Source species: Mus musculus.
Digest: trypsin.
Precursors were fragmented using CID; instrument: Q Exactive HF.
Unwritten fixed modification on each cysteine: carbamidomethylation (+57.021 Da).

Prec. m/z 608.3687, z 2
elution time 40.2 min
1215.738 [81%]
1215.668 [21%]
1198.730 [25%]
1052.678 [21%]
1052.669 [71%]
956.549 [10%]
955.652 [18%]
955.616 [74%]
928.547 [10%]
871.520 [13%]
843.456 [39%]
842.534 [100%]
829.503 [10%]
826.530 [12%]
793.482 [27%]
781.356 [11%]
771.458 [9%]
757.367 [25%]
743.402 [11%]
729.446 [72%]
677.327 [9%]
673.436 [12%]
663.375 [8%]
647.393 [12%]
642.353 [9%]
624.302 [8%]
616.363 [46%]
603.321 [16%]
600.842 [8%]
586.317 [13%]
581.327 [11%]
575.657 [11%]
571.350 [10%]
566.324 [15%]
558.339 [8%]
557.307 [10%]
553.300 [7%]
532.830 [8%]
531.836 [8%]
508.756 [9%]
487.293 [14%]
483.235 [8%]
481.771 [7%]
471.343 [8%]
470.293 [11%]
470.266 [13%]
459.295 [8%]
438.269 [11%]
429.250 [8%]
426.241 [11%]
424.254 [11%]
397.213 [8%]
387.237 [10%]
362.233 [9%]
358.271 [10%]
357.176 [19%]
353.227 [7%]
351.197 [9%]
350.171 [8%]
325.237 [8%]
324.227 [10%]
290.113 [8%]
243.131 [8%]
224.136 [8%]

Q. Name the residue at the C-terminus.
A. Lysine, K.

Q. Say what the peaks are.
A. 616.363 y5, 729.446 y6 +L, 842.534 y7 +L, 955.616 y8 +L, 1052.669 y9 +P, 487.293 b4, 843.456 b7 +LEN, 956.549 b8 +I, 470.293 y4-NH3, 459.295 a4, 928.547 a8, 1215.738 p, 324.227 internal PLL, 357.176 internal LEN

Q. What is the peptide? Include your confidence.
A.
#1 YPLLLENIIK [firm]

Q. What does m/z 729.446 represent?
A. What appears at m/z 729.446 is y6, namely the last 6 residues (LENIIK), charge 1+.

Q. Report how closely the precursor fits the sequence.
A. Error in ppm: -3.8 (calculated m/z 608.3710).

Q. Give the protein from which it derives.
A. Rho guanine nucleotide exchange factor 11 (Arhgef11, Q68FM7), residues 915 to 924.